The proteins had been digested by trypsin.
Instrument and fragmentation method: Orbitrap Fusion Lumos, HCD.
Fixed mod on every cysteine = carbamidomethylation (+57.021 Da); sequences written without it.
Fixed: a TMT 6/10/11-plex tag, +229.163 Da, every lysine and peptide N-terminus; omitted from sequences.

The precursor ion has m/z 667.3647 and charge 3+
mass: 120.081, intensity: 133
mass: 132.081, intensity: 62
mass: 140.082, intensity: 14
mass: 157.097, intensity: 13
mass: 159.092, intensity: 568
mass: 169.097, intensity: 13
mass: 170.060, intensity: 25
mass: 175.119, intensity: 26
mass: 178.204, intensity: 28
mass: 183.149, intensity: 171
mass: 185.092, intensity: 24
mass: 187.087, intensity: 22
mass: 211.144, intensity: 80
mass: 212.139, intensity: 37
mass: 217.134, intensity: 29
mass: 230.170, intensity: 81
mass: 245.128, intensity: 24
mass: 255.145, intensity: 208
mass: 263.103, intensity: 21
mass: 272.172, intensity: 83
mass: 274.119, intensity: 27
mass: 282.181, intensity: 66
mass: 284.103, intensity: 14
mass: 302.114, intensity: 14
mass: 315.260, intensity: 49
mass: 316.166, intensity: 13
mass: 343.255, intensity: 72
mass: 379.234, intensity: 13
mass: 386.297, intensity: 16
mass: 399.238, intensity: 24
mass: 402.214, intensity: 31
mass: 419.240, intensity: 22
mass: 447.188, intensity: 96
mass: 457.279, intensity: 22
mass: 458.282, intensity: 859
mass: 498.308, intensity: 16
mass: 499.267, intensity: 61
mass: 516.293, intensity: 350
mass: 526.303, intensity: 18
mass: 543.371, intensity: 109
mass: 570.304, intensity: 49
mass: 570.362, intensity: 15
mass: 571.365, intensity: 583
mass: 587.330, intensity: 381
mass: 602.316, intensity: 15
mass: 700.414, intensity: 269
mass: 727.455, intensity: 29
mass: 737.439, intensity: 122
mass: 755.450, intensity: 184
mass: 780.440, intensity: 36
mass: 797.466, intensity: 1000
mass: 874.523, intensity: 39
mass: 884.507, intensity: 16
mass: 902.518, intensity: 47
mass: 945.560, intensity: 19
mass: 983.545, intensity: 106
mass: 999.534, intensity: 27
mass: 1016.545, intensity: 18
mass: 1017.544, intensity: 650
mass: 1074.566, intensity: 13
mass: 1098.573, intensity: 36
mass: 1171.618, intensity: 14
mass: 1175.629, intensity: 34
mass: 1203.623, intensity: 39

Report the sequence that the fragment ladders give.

At charge 3+, a precursor m/z of 667.3647 gives a neutral mass of 1999.072 Da.

y series, read from the C-terminus, starting from water plus a proton (19.018):
y1 175.119: +156.101 = R
y2 272.172: +97.053 = P
y3 419.240: +147.068 = F
y4 516.293: +97.053 = P
y5 587.330: +71.037 = A
y6 700.414: +113.084 = L/I
y7 797.466: +97.052 = P
y8 983.545: +186.079 = W
y9 1098.573: +115.028 = D
Intact peptide (MH+) less the final y ion: 901.51 = an unassigned stretch

Reading from the N-terminal end, the b series starts at a proton (1.007):
b1 343.255: +342.248 = L/I with the terminal +229.16
b2 458.282: +115.027 = D
b3 571.365: +113.083 = L/I
b5 755.450: +184.085 = maybe P + S; order not shown
b6 902.518: +147.068 = F
b7 1017.544: +115.026 = D
b8 1203.623: +186.079 = W

These steps get as far as LDL[184.085 Da]FDWPLAPFPR, leaving the gaps open. L stands for leucine or isoleucine, which have the same mass.

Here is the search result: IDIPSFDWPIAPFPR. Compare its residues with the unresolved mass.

Gap 184.085 -> PS (184.085)
The whole peptide comes to 1999.077 Da, against 1999.072 measured.

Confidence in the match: 0.99
Annotated peaks:
imm(F): 120.081
internal PS-CO: 157.097
imm(W): 159.092
internal AP: 169.097
y1: 175.119
internal IP-CO: 183.149
internal PS: 185.092
internal IP: 211.144
internal PF-CO: 217.134
whole tag: 230.170
internal PF: 245.128
y2-NH3: 255.145
internal FD: 263.103
y2: 272.172
internal DW-CO: 274.119
internal PIA: 282.181
internal DW: 302.114
a1: 315.260
internal APF: 316.166
b1: 343.255
internal PIAP: 379.234
y7^2: 399.238
y3-NH3: 402.214
y3: 419.240
internal PSFD: 447.188
b2: 458.282
y4-NH3: 499.267
y4: 516.293
internal PIAPF: 526.303
a3: 543.371
y5-NH3: 570.304
b3: 571.365
y5: 587.330
y6: 700.414
a5: 727.455
b5-H2O: 737.439
b5: 755.450
y7-NH3: 780.440
y7: 797.466
a6: 874.523
b6-H2O: 884.507
b6: 902.518
y8: 983.545
b7-H2O: 999.534
b7: 1017.544
y9: 1098.573
a8: 1175.629
b8: 1203.623